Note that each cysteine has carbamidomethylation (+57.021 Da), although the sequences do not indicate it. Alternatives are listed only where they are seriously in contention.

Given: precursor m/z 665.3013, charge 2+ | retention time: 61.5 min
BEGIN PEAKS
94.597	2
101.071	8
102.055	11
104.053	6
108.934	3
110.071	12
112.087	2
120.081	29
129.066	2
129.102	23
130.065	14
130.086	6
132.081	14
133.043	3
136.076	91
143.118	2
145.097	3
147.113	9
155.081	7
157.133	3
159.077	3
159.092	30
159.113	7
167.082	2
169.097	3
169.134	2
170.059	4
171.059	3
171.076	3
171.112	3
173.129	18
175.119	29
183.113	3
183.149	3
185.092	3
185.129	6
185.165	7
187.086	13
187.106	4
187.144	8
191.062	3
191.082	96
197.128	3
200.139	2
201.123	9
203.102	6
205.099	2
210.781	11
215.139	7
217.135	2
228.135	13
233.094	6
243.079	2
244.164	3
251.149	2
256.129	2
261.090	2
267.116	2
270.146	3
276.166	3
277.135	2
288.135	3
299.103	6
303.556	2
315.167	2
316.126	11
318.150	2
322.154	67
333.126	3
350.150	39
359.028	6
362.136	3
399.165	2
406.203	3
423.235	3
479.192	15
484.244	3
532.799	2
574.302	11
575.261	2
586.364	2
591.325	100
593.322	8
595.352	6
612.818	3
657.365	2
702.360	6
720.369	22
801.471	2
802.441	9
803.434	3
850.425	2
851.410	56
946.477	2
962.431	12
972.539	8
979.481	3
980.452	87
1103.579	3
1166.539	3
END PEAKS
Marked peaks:
- imm E, 102.055
- imm M, 104.053
- imm R-NH3, 112.087
- imm F, 120.081
- imm Y, 136.076
- imm W, 159.092
- internal-PA, 169.097
- y1+, 175.119
- internal-EM-CO, 233.094
- internal-EM-H2O, 243.079
- internal-EM, 261.090
- internal-PAT, 270.146
- a2+, 322.154
- b2+, 350.150
- y3+, 423.235
- b3+, 479.192
- y5-NH3+, 574.302
- y9-NH3++, 575.261
- y5+, 591.325
- y6-H2O+, 702.360
- y6+, 720.369
- y7+, 851.410
- y8+, 980.452
- y9+, 1166.539
Ranking:
1. YWEMQ(+0.98)PATFR (prob. 0.99)
Chemical formula: C62H84N14O17S; Calculated mass: 1328.5860 Da; Source protein: Asporin (ASPN, Q9BXN1); Organism: Homo sapiens; Precursor neutral mass: 1328.588 Da; Order taken from the database: P6-A7, T8-F9

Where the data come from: Sample from Homo sapiens. The sample: material: aortic valve leaflet; extract: 4 M guanidine hydrochloride extract (core matrisome), deglycosylated. Proteins were cut into peptides with trypsin. How were the spectra acquired? On Q Exactive HF, using HCD.